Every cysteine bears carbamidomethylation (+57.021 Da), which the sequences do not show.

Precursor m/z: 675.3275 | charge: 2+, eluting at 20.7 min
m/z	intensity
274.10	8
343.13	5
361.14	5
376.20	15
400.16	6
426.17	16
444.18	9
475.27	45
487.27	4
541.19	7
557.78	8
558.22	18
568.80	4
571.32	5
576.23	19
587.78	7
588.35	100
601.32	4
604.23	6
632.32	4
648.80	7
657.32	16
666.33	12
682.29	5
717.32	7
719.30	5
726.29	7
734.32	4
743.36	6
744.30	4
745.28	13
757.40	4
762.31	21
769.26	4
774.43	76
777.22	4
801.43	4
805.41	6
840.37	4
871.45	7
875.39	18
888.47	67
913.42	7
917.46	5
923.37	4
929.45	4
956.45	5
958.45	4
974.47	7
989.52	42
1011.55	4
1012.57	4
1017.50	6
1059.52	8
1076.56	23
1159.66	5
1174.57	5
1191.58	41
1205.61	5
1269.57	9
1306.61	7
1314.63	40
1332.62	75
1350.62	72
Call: SADSTNWIVNSR
Estimated confidence: confident
Modified residues: none | Molecular formula: C56H88N18O21 | Theoretical neutral mass: 1348.6371 Da | Precursor mass error: +2.4 ppm | Matched intensity: 61% | Bonds covered: 8 of 11 | Observed mass: 1348.640 Da
Fragment ions:
274.10	8	b3
343.13	5	b4-18
361.14	5	b4
376.20	15	y3
400.16	6	?
426.17	16	?
444.18	9	b5-18
475.27	45	y4
487.27	4	?
541.19	7	?
557.78	8	?
558.22	18	b6-18
568.80	4	?
571.32	5	y5-17
576.23	19	b6
587.78	7	y10-17(2+)
588.35	100	y5
601.32	4	?
604.23	6	?
632.32	4	?
648.80	7	?
657.32	16	?
666.33	12	parent-18(2+)
682.29	5	?
717.32	7	?
719.30	5	?
726.29	7	?
734.32	4	a7
743.36	6	?
744.30	4	b7-18
745.28	13	b7-17
757.40	4	y6-17
762.31	21	b7
769.26	4	?
774.43	76	y6
777.22	4	?
801.43	4	?
805.41	6	?
840.37	4	?
871.45	7	y7-17
875.39	18	b8
888.47	67	y7
913.42	7	?
917.46	5	?
923.37	4	?
929.45	4	?
956.45	5	b9-18
958.45	4	?
974.47	7	b9
989.52	42	y8
1011.55	4	?
1012.57	4	?
1017.50	6	?
1059.52	8	y9-17
1076.56	23	y9
1159.66	5	?
1174.57	5	y10-17
1191.58	41	y10
1205.61	5	?
1269.57	9	?
1306.61	7	?
1314.63	40	?
1332.62	75	?
1350.62	72	?

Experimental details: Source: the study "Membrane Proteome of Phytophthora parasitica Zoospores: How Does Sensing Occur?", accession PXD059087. The biological source of the sample is Phytophthora nicotianae. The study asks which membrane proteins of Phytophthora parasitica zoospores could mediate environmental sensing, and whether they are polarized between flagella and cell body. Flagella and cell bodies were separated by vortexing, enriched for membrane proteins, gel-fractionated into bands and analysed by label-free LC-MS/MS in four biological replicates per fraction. The sample: material: zoospore flagella membrane fraction; time: zoospore stage; medium: V8 liquid medium, then 2% water agar for 7 days, zoospores released in water; extract: membrane-enriched (Mem-PER), SDS-PAGE gel band in-gel tryptic digest. Digestion enzyme: trypsin. The data come from timsTOF Pro.